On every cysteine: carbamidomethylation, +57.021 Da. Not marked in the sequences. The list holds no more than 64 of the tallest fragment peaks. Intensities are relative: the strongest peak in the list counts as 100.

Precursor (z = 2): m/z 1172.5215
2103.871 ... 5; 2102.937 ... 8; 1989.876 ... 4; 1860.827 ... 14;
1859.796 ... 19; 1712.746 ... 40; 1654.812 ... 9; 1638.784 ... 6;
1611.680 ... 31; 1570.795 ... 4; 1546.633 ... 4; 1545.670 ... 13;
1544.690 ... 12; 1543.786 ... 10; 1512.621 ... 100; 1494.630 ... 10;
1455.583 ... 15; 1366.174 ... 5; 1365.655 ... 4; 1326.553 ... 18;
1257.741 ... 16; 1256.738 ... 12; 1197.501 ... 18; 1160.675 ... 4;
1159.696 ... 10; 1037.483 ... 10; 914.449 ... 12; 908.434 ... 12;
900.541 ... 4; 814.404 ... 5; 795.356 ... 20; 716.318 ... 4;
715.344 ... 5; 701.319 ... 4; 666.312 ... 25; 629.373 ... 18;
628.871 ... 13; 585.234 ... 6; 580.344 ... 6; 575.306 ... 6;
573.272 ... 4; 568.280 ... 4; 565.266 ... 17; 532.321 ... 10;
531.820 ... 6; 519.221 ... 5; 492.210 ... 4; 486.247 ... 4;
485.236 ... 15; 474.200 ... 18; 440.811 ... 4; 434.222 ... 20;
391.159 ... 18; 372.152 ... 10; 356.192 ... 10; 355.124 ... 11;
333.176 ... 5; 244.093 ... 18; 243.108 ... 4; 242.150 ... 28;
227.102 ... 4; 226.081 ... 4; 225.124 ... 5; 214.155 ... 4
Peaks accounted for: {"333.176": "y(3)", "434.222": "y(4)", "565.266": "y(5)", "666.312": "y(6)", "795.356": "y(7)", "908.434": "y(8)", "1037.483": "y(9)", "1197.501": "y(10)", "1326.553": "y(11)", "1455.583": "y(12)", "1512.621": "y(13)", "1611.680": "y(14)", "1712.746": "y(15)", "1859.796": "y(16)", "242.150": "b(2)", "356.192": "b(3)", "485.236": "b(4)", "1494.630": "y(13)-H2O", "225.124": "b(2)-NH3", "715.344": "b(6)-H2O", "716.318": "b(6)-NH3", "814.404": "b(7)-H2O", "214.155": "a(2)", "226.081": "int NE-H2O", "243.108": "int QN", "244.093": "int NE", "372.152": "int QNE", "391.159": "int NEF", "492.210": "int NEFT", "519.221": "int QNEF"}
Candidates, best first:
1. IQNEFTVGEECELETMTGEK: confident
Modifications: only the fixed ones
Molecular formula: C97H154N24O39S2
Calculated mass: 2343.0246 Da
Mass error: +1.6 ppm
Protein: Fatty acid-binding protein, liver (FABP1, P07148)
Residues: 59-78
Protein's organism: Homo sapiens
Stretches of unproven order: I1-Q2, G18-K20

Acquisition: Species of origin: Homo sapiens. Sample conditions: run type: fraction series; strain: Hep3B; material: cells; health: hepatocellular carcinoma; method: Q Exactive, data-dependent LC-MS/MS; fraction: fraction 21. Which fragmentation method? HCD.